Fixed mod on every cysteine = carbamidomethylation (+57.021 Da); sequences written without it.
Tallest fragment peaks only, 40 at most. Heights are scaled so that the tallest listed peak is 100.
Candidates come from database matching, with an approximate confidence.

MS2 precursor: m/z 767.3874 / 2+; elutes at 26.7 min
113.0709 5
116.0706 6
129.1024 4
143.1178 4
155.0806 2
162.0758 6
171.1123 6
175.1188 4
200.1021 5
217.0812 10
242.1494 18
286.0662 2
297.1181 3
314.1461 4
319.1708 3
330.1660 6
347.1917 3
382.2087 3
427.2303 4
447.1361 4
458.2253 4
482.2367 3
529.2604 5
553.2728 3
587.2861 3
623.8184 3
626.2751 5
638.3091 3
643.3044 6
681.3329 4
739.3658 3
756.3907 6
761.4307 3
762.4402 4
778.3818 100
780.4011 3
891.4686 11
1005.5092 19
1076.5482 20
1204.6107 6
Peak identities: 175.1188 is y(1) +R, 319.1708 is y(3) +SG, 482.2367 is y(4) +Y, 553.2728 is y(5) +A, 681.3329 is y(7) +GA, 778.3818 is y(8) +P, 891.4686 is y(9) +I, 1005.5092 is y(10) +N, 1076.5482 is y(11) +A, 1204.6107 is y(12) +Q, 217.0812 is b(2) +TD, 330.1660 is b(3) +I, 458.2253 is b(4) +Q, 529.2604 is b(5) +A, 643.3044 is b(6) +N, 756.3907 is b(7) +I, 626.2751 is b(6)-NH3, 739.3658 is b(7)-NH3, 155.0806 is internal PG, 200.1021 is internal QA, 242.1494 is internal IQ, 314.1461 is internal QAN, 382.2087 is internal NIPG, 427.2303 is internal IQAN
Top hit: TDIQANIPGAAYSGR
Probability correct: 0.99
Molecular formula: C65H104N20O23
Bonds covered: 11 of 14
Organism: Homo sapiens
Measured neutral mass: 1532.760 Da
Residues whose order the peaks leave open: T1-D2, G9-A10, S13-G14

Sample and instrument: The sample was sourced from Homo sapiens. Sample conditions: material: urine; clinical group: healthy; extract: protein fraction (ultrafiltration retentate, digested); fraction: fraction 3-5; method: LC-MS/MS, Q Exactive. Frag. method: HCD.